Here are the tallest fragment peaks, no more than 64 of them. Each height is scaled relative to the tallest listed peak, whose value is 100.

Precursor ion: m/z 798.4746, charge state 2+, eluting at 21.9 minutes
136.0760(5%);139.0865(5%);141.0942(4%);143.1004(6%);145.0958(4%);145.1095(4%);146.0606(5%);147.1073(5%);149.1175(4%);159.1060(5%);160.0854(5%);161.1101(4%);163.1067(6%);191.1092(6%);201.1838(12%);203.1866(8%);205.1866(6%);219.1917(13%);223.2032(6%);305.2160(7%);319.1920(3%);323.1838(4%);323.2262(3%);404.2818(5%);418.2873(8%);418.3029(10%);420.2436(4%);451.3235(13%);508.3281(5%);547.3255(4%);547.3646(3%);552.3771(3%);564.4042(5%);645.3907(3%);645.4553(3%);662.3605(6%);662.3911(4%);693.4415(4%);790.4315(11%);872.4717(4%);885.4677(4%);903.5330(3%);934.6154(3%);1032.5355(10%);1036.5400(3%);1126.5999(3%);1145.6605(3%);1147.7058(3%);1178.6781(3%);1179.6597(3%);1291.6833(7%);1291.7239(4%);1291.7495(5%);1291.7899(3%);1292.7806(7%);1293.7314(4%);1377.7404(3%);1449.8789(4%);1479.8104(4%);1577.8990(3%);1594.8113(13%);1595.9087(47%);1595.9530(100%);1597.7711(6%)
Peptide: (itraq8)-LEDQLELK(itraq8) (probable, 90%)
Calculated monoisotopic mass: 1594.9391 Da; Error: -2.8 ppm; Precursor neutral mass: 1594.935 Da; Residues whose order the peaks leave open: E2-D3
Fragment ions: 305.22 is whole tag, 418.30 is b1, 451.32 is y1, 564.40 is y2, 662.36 is b3, 693.44 is y3, 790.43 is b4, 1032.54 is b6, 1145.66 is b7, 1178.68 is y7, 1595.95 is precursor

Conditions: The sample material stems from Arachis hypogaea. Sample details: run type: fraction series; material: shell; extract: high-pH reversed-phase peptide fraction; itraq channels: mixed treatment conditions. Digestion of the proteins employed trypsin. Mass spectrometer used: TripleTOF 5600.